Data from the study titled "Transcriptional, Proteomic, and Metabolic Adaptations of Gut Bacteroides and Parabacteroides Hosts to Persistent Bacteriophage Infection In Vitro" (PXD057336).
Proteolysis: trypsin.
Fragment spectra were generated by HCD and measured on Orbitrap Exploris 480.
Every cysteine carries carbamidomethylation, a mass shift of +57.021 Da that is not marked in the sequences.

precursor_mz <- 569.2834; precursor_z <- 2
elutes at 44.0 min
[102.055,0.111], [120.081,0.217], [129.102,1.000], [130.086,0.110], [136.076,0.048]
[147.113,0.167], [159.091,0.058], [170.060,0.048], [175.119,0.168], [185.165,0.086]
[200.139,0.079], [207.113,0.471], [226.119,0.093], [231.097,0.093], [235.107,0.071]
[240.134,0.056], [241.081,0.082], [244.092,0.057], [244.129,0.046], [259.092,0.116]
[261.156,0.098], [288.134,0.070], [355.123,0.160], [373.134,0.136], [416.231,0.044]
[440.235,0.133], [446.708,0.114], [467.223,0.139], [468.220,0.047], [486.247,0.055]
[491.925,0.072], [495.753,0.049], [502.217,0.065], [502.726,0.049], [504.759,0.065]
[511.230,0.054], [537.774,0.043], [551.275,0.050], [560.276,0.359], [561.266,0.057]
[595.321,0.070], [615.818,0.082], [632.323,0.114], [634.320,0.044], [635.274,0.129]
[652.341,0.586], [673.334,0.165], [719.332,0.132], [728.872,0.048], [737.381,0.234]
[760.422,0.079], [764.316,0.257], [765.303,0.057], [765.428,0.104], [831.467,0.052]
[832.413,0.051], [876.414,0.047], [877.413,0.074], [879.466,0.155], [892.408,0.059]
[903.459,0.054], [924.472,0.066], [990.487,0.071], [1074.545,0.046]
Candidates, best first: {"FSALSANDNAK": "probable"}
Mods: none; Monoisotopic mass: 1136.5462 Da; Error: +5.3 ppm; Residues whose order the peaks leave open: S5-A6, N7-A10
Peaks accounted for:
  120.081 imm F
  129.102 y1-H2O
  130.086 y1-NH3
  147.113 y1
  200.139 y2-H2O
  207.113 a2
  235.107 b2
  288.134 b3-H2O
  495.753 y10^2+
  560.276 precursor-H2O^2+
  561.266 y5
  673.334 b7-H2O
  719.332 y7
  832.413 y8
  903.459 y9
  990.487 y10
Probable co-eluting peptide: SFKDGVNEAKEEINK/3 at m/z 569.96, with y2 261.156, y5 632.323, b6 634.320, y6 760.422, y9 1074.545